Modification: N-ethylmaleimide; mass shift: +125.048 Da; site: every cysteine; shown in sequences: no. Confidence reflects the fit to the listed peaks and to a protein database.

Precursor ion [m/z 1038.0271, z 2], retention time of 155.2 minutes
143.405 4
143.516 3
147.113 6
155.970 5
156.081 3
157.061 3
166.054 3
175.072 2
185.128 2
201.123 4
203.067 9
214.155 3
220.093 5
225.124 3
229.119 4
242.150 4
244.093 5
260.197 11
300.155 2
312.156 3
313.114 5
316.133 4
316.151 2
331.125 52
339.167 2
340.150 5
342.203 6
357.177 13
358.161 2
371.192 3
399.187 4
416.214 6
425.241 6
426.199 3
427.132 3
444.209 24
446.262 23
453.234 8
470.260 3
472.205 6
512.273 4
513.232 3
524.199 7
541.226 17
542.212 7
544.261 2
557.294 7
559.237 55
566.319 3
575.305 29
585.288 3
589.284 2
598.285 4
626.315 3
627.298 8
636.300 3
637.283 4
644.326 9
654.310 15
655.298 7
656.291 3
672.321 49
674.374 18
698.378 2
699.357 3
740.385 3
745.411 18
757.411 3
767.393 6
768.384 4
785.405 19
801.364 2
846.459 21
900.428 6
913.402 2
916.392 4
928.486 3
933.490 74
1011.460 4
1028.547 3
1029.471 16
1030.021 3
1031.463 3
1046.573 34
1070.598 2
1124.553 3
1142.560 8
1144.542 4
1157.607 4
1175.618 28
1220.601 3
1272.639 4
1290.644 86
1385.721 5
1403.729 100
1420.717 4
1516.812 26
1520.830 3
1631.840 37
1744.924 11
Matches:
#1 SDQLDILDEISTAVEGELK [99%]
PTMs: none
Formula: C88H147N21O36
Precursor mass error: +3.8 ppm
Intensity explained: 86%
Bond coverage: 16 of 18
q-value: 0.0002
Organism: Drosophila melanogaster
Marked peaks:
* 1403.729 = y13
* 1290.644 = y12
* 933.490 = y9
* 559.237 = b5
* 331.125 = b3
* 672.321 = b6
* 1631.840 = y15
* 1046.573 = y10
* 575.305 = y5
* 1175.618 = y11
* 1516.812 = y14
* 444.209 = b4
* 446.262 = y4
* 846.459 = y8
* 785.405 = b7
* 674.374 = y6
* 745.411 = y7
* 541.226 = b5-H2O
* 1029.471 = b9
* 654.310 = b6-H2O
* 357.177 = internal-DQL
* 260.197 = y2
* 1744.924 = y16
* 203.067 = b2
* 644.326 = a6
* 1142.560 = b10
* 557.294 = y5-H2O
* 542.212 = b5-NH3
* 655.298 = b6-NH3
* 900.428 = b8
* 416.214 = a4
* 147.113 = y1
* 472.205 = internal-DQLD
* 767.393 = b7-H2O
* 342.203 = internal-LDI
* 313.114 = b3-H2O
* 244.093 = internal-DQ
* 1385.721 = y13-H2O
* 340.150 = internal-LDE-H2O
* 1272.639 = y12-H2O
* 201.123 = internal-IS
* 768.384 = b7-NH3
* 1011.460 = b9-H2O
* 229.119 = internal-LD
* 1157.607 = y11-H2O
* 242.150 = internal-QL
* 426.199 = b4-H2O
* 470.260 = internal-QLDI
* 928.486 = y17-NH3++
* 1124.553 = b10-H2O
* 757.411 = a7
* 214.155 = internal-QL-CO
* 300.155 = internal-AVE
* 175.072 = a2
* 358.161 = internal-LDE

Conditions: The sample was sourced from Drosophila melanogaster. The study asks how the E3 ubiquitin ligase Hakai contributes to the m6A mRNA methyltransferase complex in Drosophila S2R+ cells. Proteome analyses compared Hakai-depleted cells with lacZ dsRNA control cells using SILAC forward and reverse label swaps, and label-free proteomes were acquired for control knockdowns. Experimental condition: strain: S2R+; material: cells; silac mix: Hakai knockdown (heavy) vs lacZ control knockdown (light), forward. Enzyme: trypsin. Acquisition: HCD on Q Exactive Plus.